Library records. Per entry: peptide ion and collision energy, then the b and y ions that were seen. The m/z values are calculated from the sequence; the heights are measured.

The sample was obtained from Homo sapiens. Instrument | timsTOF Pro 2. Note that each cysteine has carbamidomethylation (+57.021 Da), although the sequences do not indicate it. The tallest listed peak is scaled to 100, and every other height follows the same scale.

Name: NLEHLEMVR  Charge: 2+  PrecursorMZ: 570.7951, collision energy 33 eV
494.236 (100) = b4
647.354 (92) = y5
736.362 (83) = b6
607.320 (77) = b5
534.270 (61) = y4
784.413 (59) = y6
913.456 (47) = y7
357.177 (30) = b3

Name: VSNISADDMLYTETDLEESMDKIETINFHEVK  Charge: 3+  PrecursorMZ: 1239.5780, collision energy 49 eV
414.235 (100) = b4
1671.755 (68) = b29++
1336.126 (46) = y22++
687.331 (36) = b7
572.304 (35) = b6
1116.568 (34) = y9
933.398 (33) = b9
802.358 (30) = b8
1046.482 (22) = b10

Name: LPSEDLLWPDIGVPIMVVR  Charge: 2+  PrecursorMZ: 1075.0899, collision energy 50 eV
1166.573 (100) = b10
373.256 (83) = y3
714.433 (82) = y6
1435.747 (77) = b13
542.246 (67) = b5
870.523 (60) = y8
768.414 (59) = b7
1195.687 (58) = y11
954.493 (43) = b8
655.330 (31) = b6
983.607 (30) = y9
1336.678 (25) = b12
813.502 (19) = y7

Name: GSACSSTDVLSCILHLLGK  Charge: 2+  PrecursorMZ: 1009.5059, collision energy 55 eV
376.129 (100) = b4
430.302 (92) = y4
793.529 (78) = y7
1153.676 (60) = y10
317.218 (59) = y3
1367.771 (45) = y12
766.267 (41) = b8
680.445 (40) = y6
550.193 (39) = b6
978.420 (37) = b10
865.336 (36) = b9
1555.851 (34) = y14
567.361 (28) = y5
1040.592 (25) = y9
1468.819 (17) = y13
1642.883 (7) = y15

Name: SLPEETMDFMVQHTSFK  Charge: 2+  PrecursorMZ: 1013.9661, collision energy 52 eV
619.320 (100) = y5
747.378 (84) = y6
556.261 (62) = b5
381.213 (44) = y3
482.261 (37) = y4
846.447 (34) = y7
977.487 (32) = y8
427.219 (28) = b4
1239.583 (21) = y10
1471.671 (20) = y12
1124.556 (17) = y9
1050.445 (16) = b9
1181.485 (16) = b10
657.309 (16) = b6
903.376 (12) = b8
1370.623 (5) = y11
1646.719 (2) = b14

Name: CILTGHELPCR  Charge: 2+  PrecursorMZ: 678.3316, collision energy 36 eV
545.286 (100) = y4
274.122 (93) = b2
432.202 (91) = y3
488.254 (86) = b4
387.206 (84) = b3
682.334 (80) = b6
1181.544 (66) = b10
868.409 (57) = y7
924.461 (54) = b8
811.388 (45) = y6
1082.541 (44) = y9
545.275 (42) = b5
969.457 (42) = y8
674.329 (24) = y5
811.377 (24) = b7

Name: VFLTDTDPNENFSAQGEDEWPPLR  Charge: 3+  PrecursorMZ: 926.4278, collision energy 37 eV
1098.521 (100) = y9
668.388 (89) = y5
385.256 (81) = y3
1226.580 (76) = y10
1246.559 (64) = b11
482.309 (60) = y4
792.377 (59) = b7
576.303 (52) = b5
613.794 (50) = y10++
797.430 (42) = y6
912.457 (34) = y7
1101.490 (30) = y19++
1132.516 (26) = b10

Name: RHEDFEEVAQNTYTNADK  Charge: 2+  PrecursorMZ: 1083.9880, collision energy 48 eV
548.267 (100) = y5
447.220 (81) = y4
812.378 (67) = y7
711.331 (45) = y6
1353.628 (45) = y12
538.237 (41) = b4
1042.459 (31) = b8
1456.645 (17) = b12

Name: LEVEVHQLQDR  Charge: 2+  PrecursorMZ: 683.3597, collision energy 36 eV
948.515 (100) = b8
1076.573 (92) = b9
796.406 (87) = y6
531.289 (84) = y4
471.245 (75) = b4
659.347 (53) = y5
342.202 (47) = b3
1024.517 (46) = y8
895.474 (37) = y7
1252.628 (8) = y10

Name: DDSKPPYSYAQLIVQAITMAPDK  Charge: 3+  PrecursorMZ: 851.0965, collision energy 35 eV
562.748 (100) = b10++
739.862 (79) = b13++
1252.548 (74) = b11
561.270 (70) = y5
1073.566 (66) = y10
890.389 (63) = b8
1186.650 (62) = y11
749.919 (61) = y14++
1053.452 (50) = b9
430.230 (45) = y4
775.402 (44) = y7
846.439 (27) = y8
1365.632 (16) = b12

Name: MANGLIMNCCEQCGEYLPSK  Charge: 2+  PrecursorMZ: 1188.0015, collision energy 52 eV
487.233 (100) = b5
600.317 (97) = b6
845.401 (93) = b8
731.358 (90) = b7
331.198 (76) = y3
1081.498 (76) = y9
374.149 (67) = b4
1582.594 (59) = b13
607.345 (59) = y5
1005.431 (43) = b9
444.282 (42) = y4
793.409 (24) = y7
953.440 (10) = y8

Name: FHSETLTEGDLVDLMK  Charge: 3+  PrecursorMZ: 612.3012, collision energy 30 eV
1117.480 (100) = b10
890.465 (99) = y8
501.209 (93) = b4
1019.508 (76) = y9
715.341 (75) = b6
560.781 (65) = y10++
602.257 (49) = b5
1120.555 (41) = y10
718.417 (38) = y6
816.389 (37) = b7
506.264 (35) = y4
372.167 (34) = b3
945.431 (34) = b8
605.333 (32) = y5

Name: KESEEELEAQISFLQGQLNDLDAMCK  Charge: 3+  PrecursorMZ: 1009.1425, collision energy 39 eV
696.816 (100) = y12++
1264.566 (87) = y11
307.143 (78) = y2
973.971 (78) = b17++
1030.513 (74) = b18++
474.219 (66) = b4
1079.486 (62) = y9
817.401 (46) = b14++
632.787 (45) = y11++
1360.142 (40) = b24++
845.389 (31) = b7
509.221 (30) = y4
1286.611 (6) = b11